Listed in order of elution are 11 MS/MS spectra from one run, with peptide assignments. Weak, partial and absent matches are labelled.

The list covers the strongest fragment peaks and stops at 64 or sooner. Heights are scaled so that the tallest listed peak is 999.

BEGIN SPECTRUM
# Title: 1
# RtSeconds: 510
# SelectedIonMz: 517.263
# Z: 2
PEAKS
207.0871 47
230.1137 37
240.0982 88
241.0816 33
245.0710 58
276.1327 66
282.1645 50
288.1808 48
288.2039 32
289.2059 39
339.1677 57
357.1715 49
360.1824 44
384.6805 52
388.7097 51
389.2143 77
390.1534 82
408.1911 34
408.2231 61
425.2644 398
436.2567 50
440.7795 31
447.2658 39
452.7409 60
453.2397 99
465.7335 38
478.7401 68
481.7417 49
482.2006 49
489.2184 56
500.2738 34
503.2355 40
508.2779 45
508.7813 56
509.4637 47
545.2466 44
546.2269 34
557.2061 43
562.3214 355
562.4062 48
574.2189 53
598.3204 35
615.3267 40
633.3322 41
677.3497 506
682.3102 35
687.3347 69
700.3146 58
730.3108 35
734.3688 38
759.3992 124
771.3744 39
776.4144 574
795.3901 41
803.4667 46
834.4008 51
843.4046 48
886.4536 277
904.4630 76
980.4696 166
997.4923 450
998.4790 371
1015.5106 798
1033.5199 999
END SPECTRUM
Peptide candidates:
  EQVDHHLR | confident, 99%
Elemental formula: C43H68N16O14; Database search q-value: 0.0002; Measured neutral mass: 1032.511 Da; Order not shown by the fragments: L7-R8
Assignments: {"y2": 288.2039, "y3": 425.2644, "y4": 562.3214, "y5": 677.3497, "y6": 776.4144, "y6++": 388.7097, "y7": 904.4630, "y7++": 452.7409, "b3": 357.1715, "y6-NH3": 759.3992, "y7-H2O": 886.4536, "b2-H2O": 240.0982, "b2-NH3": 241.0816, "b3-H2O": 339.1677, "a2": 230.1137, "precursor": 1033.5199, "DHH internal": 390.1534, "VDHH internal": 489.2184, "DHHL internal": 503.2355}

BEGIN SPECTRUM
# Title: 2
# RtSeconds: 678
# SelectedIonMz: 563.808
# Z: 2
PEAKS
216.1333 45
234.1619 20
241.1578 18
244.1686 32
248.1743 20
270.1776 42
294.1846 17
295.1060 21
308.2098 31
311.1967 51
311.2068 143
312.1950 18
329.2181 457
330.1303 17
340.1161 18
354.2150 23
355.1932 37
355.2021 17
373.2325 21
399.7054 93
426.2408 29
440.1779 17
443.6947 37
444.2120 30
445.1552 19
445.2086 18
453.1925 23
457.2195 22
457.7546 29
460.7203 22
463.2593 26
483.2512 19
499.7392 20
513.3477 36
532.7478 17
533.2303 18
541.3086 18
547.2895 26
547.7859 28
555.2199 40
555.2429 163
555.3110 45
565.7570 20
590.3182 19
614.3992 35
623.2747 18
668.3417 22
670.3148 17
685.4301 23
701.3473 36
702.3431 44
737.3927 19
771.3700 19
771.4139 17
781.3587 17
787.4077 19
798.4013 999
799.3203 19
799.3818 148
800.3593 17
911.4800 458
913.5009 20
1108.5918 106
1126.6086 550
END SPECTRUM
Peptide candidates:
  SKLPAEEQPK | probable, 90%
Elemental formula: C49H83N13O17; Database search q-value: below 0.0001; Measured neutral mass: 1125.601 Da; Order not shown by the fragments: S1-K2, A5-Q8, P9-K10
Assignments: {"y2": 244.1686, "y6": 701.3473, "y7": 798.4013, "y7++": 399.7054, "y8": 911.4800, "b2": 216.1333, "b3": 329.2181, "y3-H2O": 354.2150, "y3-NH3": 355.1932, "y4-H2O": 483.2512, "y7-NH3": 781.3587, "b3-H2O": 311.2068, "b3-NH3": 312.1950, "b7-H2O": 737.3927, "precursor": 1126.6086, "AEE internal": 330.1303, "PAEEQ internal": 555.2429}

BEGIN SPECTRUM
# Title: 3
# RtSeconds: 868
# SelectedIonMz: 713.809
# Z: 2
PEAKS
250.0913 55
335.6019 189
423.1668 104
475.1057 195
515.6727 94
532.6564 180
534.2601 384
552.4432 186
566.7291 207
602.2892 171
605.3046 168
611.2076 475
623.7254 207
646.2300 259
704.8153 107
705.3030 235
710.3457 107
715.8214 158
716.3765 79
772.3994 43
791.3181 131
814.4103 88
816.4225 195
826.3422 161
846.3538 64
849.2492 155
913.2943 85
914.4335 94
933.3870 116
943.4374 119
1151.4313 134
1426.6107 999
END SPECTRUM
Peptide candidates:
  (ac)-SDDHNTIPADGSR | probable, 90%
Elemental formula: C56H87N19O25; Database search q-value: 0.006; Measured neutral mass: 1425.603 Da; Order not shown by the fragments: S1-D3, H4-N5, T6-I7, P8-R13
Assignments: {"y6": 602.2892, "y8": 816.4225, "y10++": 534.2601, "b5": 611.2076, "precursor-H2O++": 704.8153, "precursor-NH3++": 705.3030, "precursor": 1426.6107}

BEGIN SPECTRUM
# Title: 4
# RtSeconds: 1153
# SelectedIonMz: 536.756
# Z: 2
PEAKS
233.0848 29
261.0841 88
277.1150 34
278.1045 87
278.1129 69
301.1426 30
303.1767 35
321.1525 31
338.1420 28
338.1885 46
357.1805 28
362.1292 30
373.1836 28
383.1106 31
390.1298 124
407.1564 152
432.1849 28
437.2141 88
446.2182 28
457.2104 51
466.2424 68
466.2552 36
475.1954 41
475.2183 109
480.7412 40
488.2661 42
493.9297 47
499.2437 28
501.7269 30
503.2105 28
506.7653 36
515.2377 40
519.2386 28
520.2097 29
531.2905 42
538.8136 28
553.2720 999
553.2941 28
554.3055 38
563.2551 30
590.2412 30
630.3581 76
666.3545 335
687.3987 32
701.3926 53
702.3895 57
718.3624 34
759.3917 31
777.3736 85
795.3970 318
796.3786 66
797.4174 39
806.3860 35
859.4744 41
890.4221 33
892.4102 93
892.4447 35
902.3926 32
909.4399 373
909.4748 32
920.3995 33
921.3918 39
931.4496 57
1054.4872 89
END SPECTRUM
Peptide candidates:
  YNELSQYR | confident, 99%
Elemental formula: C47H69N13O16; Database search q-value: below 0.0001; Measured neutral mass: 1071.497 Da; Order not shown by the fragments: Q6-R8
Assignments: {"y3": 466.2424, "y4": 553.2720, "y5": 666.3545, "y6": 795.3970, "y7": 909.4399, "b2": 278.1129, "b3": 407.1564, "y2-NH3": 321.1525, "y7-NH3": 892.4102, "y7-H2O++": 446.2182, "b2-NH3": 261.0841, "b3-NH3": 390.1298, "b4-NH3": 503.2105, "b5-NH3": 590.2412}

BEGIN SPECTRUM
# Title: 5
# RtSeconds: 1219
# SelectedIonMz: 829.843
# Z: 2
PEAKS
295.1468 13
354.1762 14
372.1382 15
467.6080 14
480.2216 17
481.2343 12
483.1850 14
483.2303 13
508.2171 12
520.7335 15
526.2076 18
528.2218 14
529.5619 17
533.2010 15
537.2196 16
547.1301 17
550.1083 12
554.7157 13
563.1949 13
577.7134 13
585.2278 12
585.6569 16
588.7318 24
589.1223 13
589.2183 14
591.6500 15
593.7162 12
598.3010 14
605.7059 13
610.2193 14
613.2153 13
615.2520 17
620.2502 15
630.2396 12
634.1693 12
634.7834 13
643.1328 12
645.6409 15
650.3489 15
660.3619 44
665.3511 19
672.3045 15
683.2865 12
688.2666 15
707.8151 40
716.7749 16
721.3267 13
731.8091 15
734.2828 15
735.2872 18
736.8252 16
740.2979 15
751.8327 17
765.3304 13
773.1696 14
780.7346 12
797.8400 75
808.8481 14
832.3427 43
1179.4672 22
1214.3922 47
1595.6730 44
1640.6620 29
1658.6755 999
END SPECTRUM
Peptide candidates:
  EDFSDRNDAEWM(ox)K | probable, 90%
Elemental formula: C69H99N19O27S; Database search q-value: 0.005; Measured neutral mass: 1657.671 Da; Order not shown by the fragments: F3-E10, W11-K13
Assignments: {"y3": 480.2216, "y11++": 707.8151, "y12++": 765.3304, "b10": 1179.4672, "precursor-CH4SO++": 797.8400, "precursor": 1658.6755}

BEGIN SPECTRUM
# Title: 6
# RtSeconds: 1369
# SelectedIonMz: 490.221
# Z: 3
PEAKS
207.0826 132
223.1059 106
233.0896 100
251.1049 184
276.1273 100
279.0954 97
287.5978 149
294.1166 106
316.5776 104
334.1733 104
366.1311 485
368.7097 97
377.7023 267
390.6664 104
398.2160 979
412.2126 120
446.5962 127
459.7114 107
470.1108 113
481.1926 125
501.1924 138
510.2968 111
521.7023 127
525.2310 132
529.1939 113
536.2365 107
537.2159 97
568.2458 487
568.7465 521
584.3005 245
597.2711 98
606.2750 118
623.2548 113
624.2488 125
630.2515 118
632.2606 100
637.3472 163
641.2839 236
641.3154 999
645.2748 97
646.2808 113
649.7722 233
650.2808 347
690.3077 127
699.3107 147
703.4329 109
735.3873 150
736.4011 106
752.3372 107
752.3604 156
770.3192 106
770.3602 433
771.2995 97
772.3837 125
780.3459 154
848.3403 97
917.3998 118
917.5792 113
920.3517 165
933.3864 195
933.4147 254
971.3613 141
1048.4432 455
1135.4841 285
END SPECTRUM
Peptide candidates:
  RSEYPIC(cam)DDASR | possible, 60%
Measured neutral mass: 1467.641 Da
Assignments: {"y8": 933.4147, "b4": 536.2365, "b9++": 568.7465}

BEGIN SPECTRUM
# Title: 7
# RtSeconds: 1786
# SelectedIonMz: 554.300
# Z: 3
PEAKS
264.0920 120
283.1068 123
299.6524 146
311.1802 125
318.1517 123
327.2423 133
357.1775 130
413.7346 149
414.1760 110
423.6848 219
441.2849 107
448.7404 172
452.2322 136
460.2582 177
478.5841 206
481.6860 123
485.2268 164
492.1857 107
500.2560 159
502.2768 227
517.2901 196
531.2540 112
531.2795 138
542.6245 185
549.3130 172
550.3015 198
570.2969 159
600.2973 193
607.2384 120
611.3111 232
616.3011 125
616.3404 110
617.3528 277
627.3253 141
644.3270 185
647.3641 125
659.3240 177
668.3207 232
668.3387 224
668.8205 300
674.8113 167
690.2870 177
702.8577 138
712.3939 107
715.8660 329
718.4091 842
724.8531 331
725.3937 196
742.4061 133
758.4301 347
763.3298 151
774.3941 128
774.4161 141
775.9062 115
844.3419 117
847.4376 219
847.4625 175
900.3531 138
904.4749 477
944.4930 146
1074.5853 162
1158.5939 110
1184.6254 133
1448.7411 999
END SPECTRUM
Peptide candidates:
  IVLNM(ox)GIGEAVADSKK | confident, 99%
Elemental formula: C71H125N19O24S; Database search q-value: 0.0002; Measured neutral mass: 1659.878 Da; Order not shown by the fragments: G6-I7, V11-A12, D13-K16
Assignments: {"y6": 647.3641, "y7": 718.4091, "y8": 847.4625, "y9": 904.4749, "y11": 1074.5853, "y12++": 611.3111, "y13++": 668.3387, "y14": 1448.7411, "y15++": 774.4161, "b12": 1184.6254, "y5-NH3": 531.2795, "y13-H2O++": 659.3240, "y14-H2O++": 715.8660, "y15-CH4SO++": 742.4061, "b5-NH3": 570.2969, "b6-NH3": 627.3253, "GIGE internal": 357.1775}

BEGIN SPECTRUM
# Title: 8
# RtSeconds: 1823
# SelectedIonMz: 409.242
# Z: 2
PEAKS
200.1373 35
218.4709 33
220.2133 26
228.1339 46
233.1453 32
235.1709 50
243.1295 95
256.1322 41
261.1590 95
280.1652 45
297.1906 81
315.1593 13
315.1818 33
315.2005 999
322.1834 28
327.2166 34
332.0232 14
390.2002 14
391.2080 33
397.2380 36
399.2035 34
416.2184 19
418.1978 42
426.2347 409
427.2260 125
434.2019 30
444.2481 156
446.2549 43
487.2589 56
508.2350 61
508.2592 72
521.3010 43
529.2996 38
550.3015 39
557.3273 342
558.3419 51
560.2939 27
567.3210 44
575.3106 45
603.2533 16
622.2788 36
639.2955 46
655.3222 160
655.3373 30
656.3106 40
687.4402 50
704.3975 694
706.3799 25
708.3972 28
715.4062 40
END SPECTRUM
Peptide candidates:
  LFLEPAK | confident, 98%
Elemental formula: C40H64N8O10; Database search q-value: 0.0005; Measured neutral mass: 816.469 Da; Order not shown by the fragments: P5-K7
Assignments: {"y3": 315.2005, "y4": 444.2481, "y5": 557.3273, "y6": 704.3975, "b2": 261.1590, "y2-H2O": 200.1373, "y3-H2O": 297.1906, "y4-H2O": 426.2347, "FLE internal": 390.2002}

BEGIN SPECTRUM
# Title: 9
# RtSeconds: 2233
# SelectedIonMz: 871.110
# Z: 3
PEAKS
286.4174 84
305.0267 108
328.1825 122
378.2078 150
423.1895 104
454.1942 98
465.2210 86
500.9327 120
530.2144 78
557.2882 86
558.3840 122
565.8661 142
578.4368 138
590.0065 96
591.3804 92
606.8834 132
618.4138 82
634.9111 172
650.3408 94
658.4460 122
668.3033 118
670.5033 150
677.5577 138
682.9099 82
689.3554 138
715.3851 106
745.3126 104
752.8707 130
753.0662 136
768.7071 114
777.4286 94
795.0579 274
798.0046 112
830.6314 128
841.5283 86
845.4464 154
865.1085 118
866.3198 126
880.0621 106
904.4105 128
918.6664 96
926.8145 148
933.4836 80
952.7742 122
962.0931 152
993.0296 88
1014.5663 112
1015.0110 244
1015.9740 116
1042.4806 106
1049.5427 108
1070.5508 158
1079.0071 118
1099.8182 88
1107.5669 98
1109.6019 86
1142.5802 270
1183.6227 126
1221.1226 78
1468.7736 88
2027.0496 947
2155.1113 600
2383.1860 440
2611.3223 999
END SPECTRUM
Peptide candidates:
  DLVEGAPQNVVENVSKQQAEEISK | possible, 60%
Measured neutral mass: 2610.308 Da
Assignments: {"y18": 2027.0496, "y19++": 1049.5427, "y20": 2155.1113, "y21++": 1142.5802, "y22": 2383.1860, "b3": 328.1825, "precursor-H2O+++": 865.1085, "precursor": 2611.3223}

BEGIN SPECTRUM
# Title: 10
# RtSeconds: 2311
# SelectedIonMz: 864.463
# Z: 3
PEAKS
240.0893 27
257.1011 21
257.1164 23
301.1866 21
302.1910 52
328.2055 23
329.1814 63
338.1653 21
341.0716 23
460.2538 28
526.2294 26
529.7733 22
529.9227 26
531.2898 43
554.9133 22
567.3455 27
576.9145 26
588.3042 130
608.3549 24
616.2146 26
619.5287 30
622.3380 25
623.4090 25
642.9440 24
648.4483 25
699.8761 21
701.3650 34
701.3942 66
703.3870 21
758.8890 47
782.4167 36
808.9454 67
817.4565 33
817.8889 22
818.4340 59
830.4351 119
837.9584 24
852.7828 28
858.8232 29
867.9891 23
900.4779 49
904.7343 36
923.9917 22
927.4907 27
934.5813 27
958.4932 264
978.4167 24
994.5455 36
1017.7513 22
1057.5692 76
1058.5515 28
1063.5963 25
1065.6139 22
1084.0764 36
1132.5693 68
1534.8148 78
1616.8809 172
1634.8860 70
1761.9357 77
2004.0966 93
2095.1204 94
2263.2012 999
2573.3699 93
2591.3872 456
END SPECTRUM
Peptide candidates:
  SGALPAPLKVEQQNTVGAELGADAVR | probable, 90%
Elemental formula: C111H187N33O38; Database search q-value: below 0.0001; Measured neutral mass: 2590.367 Da; Order not shown by the fragments: S1-L4, P5-A6, P7-V10, Q12-T15, G17-A18, D23-R26
Assignments: {"y4": 460.2538, "y5": 531.2898, "y6": 588.3042, "y7": 701.3942, "y8": 830.4351, "y10": 958.4932, "y11": 1057.5692, "y20": 2095.1204, "y22": 2263.2012, "b4": 329.1814, "b10": 934.5813, "b11": 1063.5963, "b15": 1534.8148, "b16++": 817.4565, "b18": 1761.9357, "b20": 2004.0966, "b16-NH3": 1616.8809, "b16-NH3++": 808.9454, "a4": 301.1866, "precursor": 2591.3872, "PLKVE internal": 567.3455}

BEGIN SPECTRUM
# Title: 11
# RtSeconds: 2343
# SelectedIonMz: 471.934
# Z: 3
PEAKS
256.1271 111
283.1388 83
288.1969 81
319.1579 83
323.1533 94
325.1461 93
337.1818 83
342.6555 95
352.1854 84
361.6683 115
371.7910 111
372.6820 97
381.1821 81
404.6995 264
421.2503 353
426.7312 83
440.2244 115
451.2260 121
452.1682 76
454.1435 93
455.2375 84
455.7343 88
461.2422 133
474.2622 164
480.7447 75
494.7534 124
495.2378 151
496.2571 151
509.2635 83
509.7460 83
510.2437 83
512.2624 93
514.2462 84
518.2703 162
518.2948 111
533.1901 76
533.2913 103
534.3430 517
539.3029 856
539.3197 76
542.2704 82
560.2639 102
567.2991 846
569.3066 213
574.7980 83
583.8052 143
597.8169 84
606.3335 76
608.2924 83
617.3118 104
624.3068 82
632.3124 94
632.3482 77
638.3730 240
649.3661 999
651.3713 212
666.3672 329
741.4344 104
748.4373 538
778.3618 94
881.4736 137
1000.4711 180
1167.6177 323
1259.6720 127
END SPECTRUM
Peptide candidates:
  AGRPNAVVDLFVR | confident, 99%
Elemental formula: C63H104N20O17; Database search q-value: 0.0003; Measured neutral mass: 1412.780 Da; Order not shown by the fragments: A1-N5, F11-R13
Assignments: {"y3": 421.2503, "y4": 534.3430, "y5": 649.3661, "y6": 748.4373, "b5": 496.2571, "b6": 567.2991, "b7": 666.3672, "y5-NH3": 632.3482, "a6": 539.3029, "a7": 638.3730, "PNA internal": 283.1388}

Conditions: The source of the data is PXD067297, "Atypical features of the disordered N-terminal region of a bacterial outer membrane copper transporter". The analysed material came from Caulobacter vibrioides NA1000. Conditions of this sample: strain: NA1000; medium: PYE. Peptides were generated by digestion with trypsin. The peptides were measured on timsTOF Pro.